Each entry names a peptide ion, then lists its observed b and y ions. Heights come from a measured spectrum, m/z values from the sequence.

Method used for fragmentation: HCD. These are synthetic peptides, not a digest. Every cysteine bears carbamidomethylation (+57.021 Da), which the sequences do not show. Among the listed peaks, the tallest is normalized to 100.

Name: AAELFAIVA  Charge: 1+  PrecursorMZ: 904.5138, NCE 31
603.314	100 b6;
272.124	52 b3;
532.277	50 b5;
385.208	45 b4;
143.081	16 b2;
716.398	16 b7;
189.123	6 y2

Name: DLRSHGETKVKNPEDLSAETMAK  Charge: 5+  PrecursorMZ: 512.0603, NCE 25
569.620	100 b15+++;
607.315	67 b16+++;
579.281	49 y5;
450.238	47 y4;
650.318	47 y6;
636.325	42 b17+++;
512.762	38 b9++;
737.350	29 y7;
660.004	21 b18+++;
531.278	19 b14+++;
630.987	18 y17+++;
218.150	17 y2;
369.179	14 y7++;
349.190	12 y3;
325.663	11 y6++;
147.113	9 y1;
554.291	8 y15+++;
703.019	7 b19+++;
609.310	6 b5;
626.344	6 b11++;
225.623	5 y4++;
229.118	5 b2;
398.191	5 b7++;
488.264	5 b13+++;
305.159	4 b5++;
455.913	3 b12+++;
736.701	3 b20+++;
375.200	2 b10+++

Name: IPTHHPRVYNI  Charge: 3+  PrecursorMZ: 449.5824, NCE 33
761.430	100 y6;
898.489	53 y7;
617.328	34 y10++;
518.278	21 y8++;
132.102	12 y1;
608.323	12 b10++;
449.748	11 y7++;
568.802	9 y9++;
1035.548	8 y8;
586.310	6 b5;
449.251	5 b4;
551.301	5 b9++;
211.144	4 b2;
664.378	4 y5;
1136.596	4 y9;
246.145	3 y2;
420.235	2 b7++;
469.770	2 b8++;
409.208	1 y3